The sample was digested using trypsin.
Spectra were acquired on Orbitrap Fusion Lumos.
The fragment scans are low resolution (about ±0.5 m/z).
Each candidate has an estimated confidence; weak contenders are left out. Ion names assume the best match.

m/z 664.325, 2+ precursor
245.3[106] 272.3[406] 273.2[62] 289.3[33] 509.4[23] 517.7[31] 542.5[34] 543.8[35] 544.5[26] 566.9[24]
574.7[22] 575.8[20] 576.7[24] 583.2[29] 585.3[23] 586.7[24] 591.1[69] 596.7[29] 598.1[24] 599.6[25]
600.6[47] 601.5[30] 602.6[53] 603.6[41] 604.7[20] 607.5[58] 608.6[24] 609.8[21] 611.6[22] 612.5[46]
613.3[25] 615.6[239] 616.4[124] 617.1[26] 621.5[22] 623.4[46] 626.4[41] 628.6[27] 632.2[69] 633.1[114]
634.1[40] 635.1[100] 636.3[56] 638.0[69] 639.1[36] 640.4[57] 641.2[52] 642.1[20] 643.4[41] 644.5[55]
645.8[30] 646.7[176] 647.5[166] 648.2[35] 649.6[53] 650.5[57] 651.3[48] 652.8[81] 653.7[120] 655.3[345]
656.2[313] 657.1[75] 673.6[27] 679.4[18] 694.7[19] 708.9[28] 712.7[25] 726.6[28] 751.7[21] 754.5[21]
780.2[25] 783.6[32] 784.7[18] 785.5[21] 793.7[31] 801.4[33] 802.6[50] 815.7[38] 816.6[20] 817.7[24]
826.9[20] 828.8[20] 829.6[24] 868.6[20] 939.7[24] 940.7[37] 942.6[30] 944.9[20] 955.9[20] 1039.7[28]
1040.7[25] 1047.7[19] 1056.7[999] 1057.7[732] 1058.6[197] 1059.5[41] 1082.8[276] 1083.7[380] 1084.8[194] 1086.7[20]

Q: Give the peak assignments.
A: {"y(2) +PR": 272.3, "b(9)": 1056.7, "y(5)-NH3": 585.3, "b(4)-NH3": 509.4, "b(9) iso1": 1057.7}

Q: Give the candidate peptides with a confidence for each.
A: LQFHEATNDPR
ID confidence: very high, 99%

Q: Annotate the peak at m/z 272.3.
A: The ion observed at m/z 272.3 is y(2). It represents the last 2 residues (PR), charge 1+.

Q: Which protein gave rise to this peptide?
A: Phospholipase D (SELMODRAFT_186850, D8TAE8), residues 137 to 147 (shared; other genes: 1).

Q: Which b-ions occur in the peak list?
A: b9.

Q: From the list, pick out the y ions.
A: y2.